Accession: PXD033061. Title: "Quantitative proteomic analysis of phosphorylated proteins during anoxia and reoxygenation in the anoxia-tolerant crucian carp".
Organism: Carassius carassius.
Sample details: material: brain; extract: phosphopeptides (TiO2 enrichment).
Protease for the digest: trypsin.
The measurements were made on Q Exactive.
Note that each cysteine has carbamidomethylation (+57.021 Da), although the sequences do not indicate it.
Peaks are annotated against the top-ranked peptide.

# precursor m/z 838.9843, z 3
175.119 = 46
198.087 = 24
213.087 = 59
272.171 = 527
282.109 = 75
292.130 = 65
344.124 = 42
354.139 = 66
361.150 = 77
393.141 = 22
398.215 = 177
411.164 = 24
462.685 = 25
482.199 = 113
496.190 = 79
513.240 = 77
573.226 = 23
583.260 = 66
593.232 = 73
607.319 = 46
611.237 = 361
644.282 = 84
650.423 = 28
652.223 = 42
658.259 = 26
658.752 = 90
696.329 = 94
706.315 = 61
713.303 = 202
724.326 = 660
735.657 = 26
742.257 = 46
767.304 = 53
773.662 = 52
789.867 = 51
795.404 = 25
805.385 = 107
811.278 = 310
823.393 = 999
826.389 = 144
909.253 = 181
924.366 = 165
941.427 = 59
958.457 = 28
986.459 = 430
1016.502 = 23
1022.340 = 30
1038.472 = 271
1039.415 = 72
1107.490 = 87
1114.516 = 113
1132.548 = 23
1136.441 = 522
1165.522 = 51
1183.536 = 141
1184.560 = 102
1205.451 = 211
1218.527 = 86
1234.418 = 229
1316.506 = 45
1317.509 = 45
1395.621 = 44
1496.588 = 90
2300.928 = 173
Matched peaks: {"y1+": 175.119, "y2+": 272.171, "y4+": 496.190, "y6+": 742.257, "y7+": 909.253, "y8+": 1022.340, "y10+": 1234.418, "b3+": 354.139, "b4+": 411.164, "b5+": 482.199, "b6+": 611.237, "b7+": 724.326, "b8+": 823.393, "b9+": 986.459, "b10+": 1114.516, "y4-H3PO4+": 398.215, "y5-H3PO4+": 513.240, "y6-H3PO4+": 644.282, "y7-H3PO4+": 811.278, "y8-H3PO4+": 924.366, "y8-H3PO4++": 462.685, "y10-H3PO4+": 1136.441, "y11-H3PO4++": 652.223, "b6-H2O+": 593.232, "b7-H2O+": 706.315, "b8-H2O+": 805.385, "b11-H3PO4+": 1183.536, "b13-H3PO4+": 1395.621, "a7+": 696.329, "a9+": 958.457, "int PD": 213.087, "int YQ": 292.130}
Best match: TDHGAEIVYQS(ph)PDIS(ph)MDGS(ph)PR, probability 0.99
PTMs: phosphorylation on S11, phosphorylation on S15 and phosphorylation on S19; Chemical formula: C95H150N27O45P3S; Calculated monoisotopic mass: 2513.9213 Da; Precursor mass error: +3.9 ppm; Bond coverage: 15 of 20; Neutral mass: 2513.931 Da